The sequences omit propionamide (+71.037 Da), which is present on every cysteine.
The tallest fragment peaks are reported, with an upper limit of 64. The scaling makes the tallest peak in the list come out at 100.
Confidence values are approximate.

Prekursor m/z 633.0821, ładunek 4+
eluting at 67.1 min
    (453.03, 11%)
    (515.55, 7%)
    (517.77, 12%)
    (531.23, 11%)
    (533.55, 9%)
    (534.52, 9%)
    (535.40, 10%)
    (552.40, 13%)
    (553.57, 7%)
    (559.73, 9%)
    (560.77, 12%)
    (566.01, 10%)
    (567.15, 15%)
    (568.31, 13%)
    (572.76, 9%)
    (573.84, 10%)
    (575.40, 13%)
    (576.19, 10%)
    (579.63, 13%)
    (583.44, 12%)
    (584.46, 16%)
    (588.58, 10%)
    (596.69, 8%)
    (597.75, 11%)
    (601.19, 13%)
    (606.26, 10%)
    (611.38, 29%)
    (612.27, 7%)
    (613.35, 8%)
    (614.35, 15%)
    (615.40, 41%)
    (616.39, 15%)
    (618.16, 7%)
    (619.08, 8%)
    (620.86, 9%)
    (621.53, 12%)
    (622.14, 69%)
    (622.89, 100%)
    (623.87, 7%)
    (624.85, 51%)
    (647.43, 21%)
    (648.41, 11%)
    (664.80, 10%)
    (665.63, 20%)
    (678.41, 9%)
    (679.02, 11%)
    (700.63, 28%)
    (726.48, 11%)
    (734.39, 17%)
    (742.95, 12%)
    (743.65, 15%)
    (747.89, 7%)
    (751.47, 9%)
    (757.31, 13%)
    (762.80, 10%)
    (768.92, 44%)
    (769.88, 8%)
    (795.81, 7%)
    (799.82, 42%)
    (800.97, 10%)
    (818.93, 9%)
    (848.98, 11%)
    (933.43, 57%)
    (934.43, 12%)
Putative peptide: AHQQSIPAVLEIPSKEHPYDAAK
Confidence in the match: 99%
Other candidates: nothing close
PTMs: none; Precursor error: -1.2 ppm; From protein: V-type proton ATPase subunit F (ATP6V1F, Q16864); Position in protein: 80-102; Taxon: Homo sapiens; Observed mass: 2528.299 Da; Cleavage: one end was not made by the enzyme; Order taken from the database: A1-S5, I6-A8, P13-K23
Ions assigned:
    (453.03, 11%) ?
    (515.55, 7%) ?
    (517.77, 12%) ?
    (531.23, 11%) ?
    (533.55, 9%) ?
    (534.52, 9%) ?
    (535.40, 10%) ?
    (552.40, 13%) b5
    (553.57, 7%) ?
    (559.73, 9%) ?
    (560.77, 12%) ?
    (566.01, 10%) ?
    (567.15, 15%) ?
    (568.31, 13%) ?
    (572.76, 9%) ?
    (573.84, 10%) ?
    (575.40, 13%) ?
    (576.19, 10%) ?
    (579.63, 13%) ?
    (583.44, 12%) ?
    (584.46, 16%) ?
    (588.58, 10%) ?
    (596.69, 8%) ?
    (597.75, 11%) ?
    (601.19, 13%) ?
    (606.26, 10%) ?
    (611.38, 29%) ?
    (612.27, 7%) ?
    (613.35, 8%) ?
    (614.35, 15%) ?
    (615.40, 41%) ?
    (616.39, 15%) ?
    (618.16, 7%) ?
    (619.08, 8%) ?
    (620.86, 9%) ?
    (621.53, 12%) ?
    (622.14, 69%) y11²⁺
    (622.89, 100%) ?
    (623.87, 7%) ?
    (624.85, 51%) ?
    (647.43, 21%) b6-H2O or y6-NH3
    (648.41, 11%) ?
    (664.80, 10%) ?
    (665.63, 20%) ?
    (678.41, 9%) y12²⁺
    (679.02, 11%) ?
    (700.63, 28%) ?
    (726.48, 11%) ?
    (734.39, 17%) ?
    (742.95, 12%) y13²⁺
    (743.65, 15%) ?
    (747.89, 7%) ?
    (751.47, 9%) ?
    (757.31, 13%) ?
    (762.80, 10%) ?
    (768.92, 44%) ?
    (769.88, 8%) ?
    (795.81, 7%) ?
    (799.82, 42%) y14²⁺
    (800.97, 10%) ?
    (818.93, 9%) ?
    (848.98, 11%) y15²⁺
    (933.43, 57%) y17²⁺ or b17²⁺
    (934.43, 12%) ?

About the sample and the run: The material is from Homo sapiens. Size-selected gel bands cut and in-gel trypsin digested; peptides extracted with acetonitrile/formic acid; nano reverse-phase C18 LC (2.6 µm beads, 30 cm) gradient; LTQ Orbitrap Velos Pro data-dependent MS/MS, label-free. The digesting enzyme was trypsin. MS/MS on LTQ Orbitrap Velos, fragmentation by CID. Low-resolution MS/MS; allow 0.5 m/z on fragment masses.